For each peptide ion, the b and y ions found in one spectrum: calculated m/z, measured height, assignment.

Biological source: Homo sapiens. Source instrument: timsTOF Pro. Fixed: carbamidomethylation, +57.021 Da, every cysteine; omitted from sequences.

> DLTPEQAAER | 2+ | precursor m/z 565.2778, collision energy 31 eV
(229.118 : 49) (b2+)
(330.166 : 33) (b3+)
(375.199 : 69) (y3+)
(446.236 : 46) (y4+)
(574.294 : 66) (y5+)
(703.337 : 52) (y6+)
(800.390 : 100) (y7+)
(901.437 : 55) (y8+)

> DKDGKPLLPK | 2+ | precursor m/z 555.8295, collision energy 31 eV
(244.166 : 55) (y2+)
(357.250 : 61) (y3+)
(359.156 : 30) (b3+)
(544.273 : 68) (b5+)
(567.386 : 68) (y5+)
(641.325 : 73) (b6+)
(695.481 : 49) (y6+)
(752.503 : 78) (y7+)
(754.409 : 100) (b7+)
(867.493 : 86) (b8+)
(867.530 : 32) (y8+)
(964.546 : 36) (b9+)

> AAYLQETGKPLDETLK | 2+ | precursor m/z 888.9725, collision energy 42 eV
(306.145 : 60) (b3+)
(361.245 : 31) (y3+)
(419.229 : 61) (b4+)
(490.287 : 61) (y4+)
(547.287 : 36) (b5+)
(605.314 : 77) (y5+)
(676.330 : 42) (b6+)
(777.378 : 45) (b7+)
(815.451 : 100) (y7+)
(834.399 : 27) (b8+)
(943.546 : 29) (y8+)
(962.494 : 66) (b9+)
(1000.567 : 83) (y9+)
(1101.615 : 90) (y10+)
(1172.631 : 15) (b11+)
(1230.658 : 50) (y11+)
(1287.658 : 33) (b12+)
(1358.716 : 33) (y12+)
(1416.701 : 17) (b13+)
(1471.800 : 27) (y13+)

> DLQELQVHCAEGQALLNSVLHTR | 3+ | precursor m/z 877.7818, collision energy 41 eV
(276.167 : 50) (y2+)
(357.177 : 48) (b3+)
(413.226 : 70) (y3+)
(413.730 : 91) (y7++)
(470.272 : 82) (y8++)
(486.219 : 48) (b4+)
(526.310 : 47) (y4+)
(526.814 : 74) (y9++)
(562.264 : 55) (b9++)
(562.333 : 51) (y10++)
(597.782 : 43) (b10++)
(599.304 : 31) (b5+)
(625.378 : 56) (y5+)
(626.362 : 43) (y11++)
(654.873 : 57) (y12++)
(662.304 : 67) (b11++)
(690.814 : 66) (b12++)
(712.410 : 100) (y6+)
(719.394 : 55) (y13++)
(727.362 : 42) (b6+)
(754.844 : 96) (b13++)
(790.362 : 40) (b14++)
(826.430 : 52) (b7+)
(826.453 : 85) (y7+)
(834.928 : 44) (y15++)
(846.904 : 36) (b15++)
(903.446 : 59) (b16++)
(903.457 : 41) (y16++)
(939.537 : 62) (y8+)
(952.992 : 46) (y17++)
(960.468 : 5) (b17++)
(963.489 : 49) (b8+)
(1017.021 : 40) (y18++)
(1052.621 : 51) (y9+)
(1073.563 : 54) (y19++)
(1123.520 : 31) (b9+)
(1123.658 : 25) (y10+)
(1138.084 : 44) (y20++)
(1178.589 : 52) (b21++)
(1202.114 : 19) (y21++)
(1308.738 : 28) (y12+)
(1323.600 : 17) (b11+)
(1380.621 : 49) (b12+)
(1437.781 : 26) (y13+)
(1692.801 : 15) (b15+)

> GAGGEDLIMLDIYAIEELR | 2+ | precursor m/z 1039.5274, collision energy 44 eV
(288.203 : 36) (y2+)
(372.151 : 25) (b5+)
(487.178 : 17) (b6+)
(546.288 : 34) (y4+)
(600.262 : 10) (b7+)
(659.372 : 42) (y5+)
(713.346 : 100) (b8+)
(730.409 : 28) (y6+)
(844.387 : 13) (b9+)
(893.473 : 32) (y7+)
(957.471 : 28) (b10+)
(1006.557 : 22) (y8+)
(1121.584 : 18) (y9+)
(1185.582 : 21) (b12+)
(1234.668 : 16) (y10+)
(1365.708 : 10) (y11+)

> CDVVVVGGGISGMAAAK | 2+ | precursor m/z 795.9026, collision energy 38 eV
(276.065 : 58) (b2+)
(375.133 : 85) (b3+)
(474.202 : 58) (b4+)
(548.286 : 24) (y6+)
(573.270 : 93) (b5+)
(635.318 : 48) (y7+)
(672.339 : 100) (b6+)
(729.360 : 50) (b7+)
(748.402 : 69) (y8+)
(786.381 : 32) (b8+)
(805.424 : 97) (y9+)
(862.445 : 49) (y10+)
(919.467 : 29) (y11+)
(1018.535 : 100) (y12+)
(1043.519 : 61) (b11+)
(1117.603 : 58) (y13+)

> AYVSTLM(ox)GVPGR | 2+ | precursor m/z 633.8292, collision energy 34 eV
(329.193 : 46) (y3+)
(334.176 : 44) (b3+)
(421.208 : 100) (b4+)
(485.283 : 51) (y5+)
(522.256 : 54) (b5+)
(632.318 : 49) (y6+)
(745.403 : 45) (y7+)
(846.450 : 40) (y8+)
(933.482 : 21) (y9+)
(938.465 : 49) (b9+)
(1032.551 : 60) (y10+)

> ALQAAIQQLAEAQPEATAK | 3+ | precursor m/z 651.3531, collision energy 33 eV
(319.198 : 61) (y3+)
(390.235 : 92) (y4+)
(455.261 : 96) (b5+)
(568.345 : 67) (b6+)
(616.330 : 100) (y6+)
(692.857 : 83) (y13++)
(696.404 : 64) (b7+)
(744.389 : 59) (y7+)
(815.426 : 76) (y8+)
(824.462 : 53) (b8+)
(937.547 : 88) (b9+)
(944.468 : 54) (y9+)
(1015.505 : 40) (y10+)
(1128.589 : 49) (y11+)
(1256.648 : 41) (y12+)

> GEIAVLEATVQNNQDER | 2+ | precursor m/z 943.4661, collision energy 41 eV
(371.193 : 100) (b4+)
(419.188 : 44) (y3+)
(470.261 : 58) (b5+)
(583.345 : 28) (b6+)
(661.290 : 28) (y5+)
(712.388 : 64) (b7+)
(775.333 : 41) (y6+)
(783.425 : 41) (b8+)
(884.472 : 37) (b9+)
(903.391 : 41) (y7+)
(983.541 : 56) (b10+)
(1002.460 : 42) (y8+)
(1103.508 : 32) (y9+)
(1111.599 : 35) (b11+)
(1174.545 : 37) (y10+)
(1303.587 : 27) (y11+)
(1339.685 : 34) (b13+)
(1416.671 : 44) (y12+)
(1515.740 : 45) (y13+)

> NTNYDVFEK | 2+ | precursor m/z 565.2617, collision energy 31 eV
(276.155 : 23) (y2+)
(423.224 : 100) (y3+)
(493.204 : 34) (b4+)
(522.292 : 26) (y4+)
(637.319 : 20) (y5+)
(800.383 : 20) (y6+)
(854.368 : 25) (b7+)
(914.425 : 26) (y7+)
(983.411 : 22) (b8+)
(1015.473 : 30) (y8+)

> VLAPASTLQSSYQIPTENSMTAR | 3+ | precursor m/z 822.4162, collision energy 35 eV
(283.142 : 100) (y5++)
(503.735 : 97) (y9++)
(539.319 : 45) (b6+)
(881.509 : 41) (b9+)
(909.409 : 42) (y8+)
(968.541 : 64) (b10+)
(1006.462 : 87) (y9+)
(1007.481 : 49) (y18++)
(1055.573 : 40) (b11+)
(1119.546 : 84) (y10+)
(1247.605 : 26) (y11+)
(1346.695 : 18) (b13+)
(1459.779 : 8) (b14+)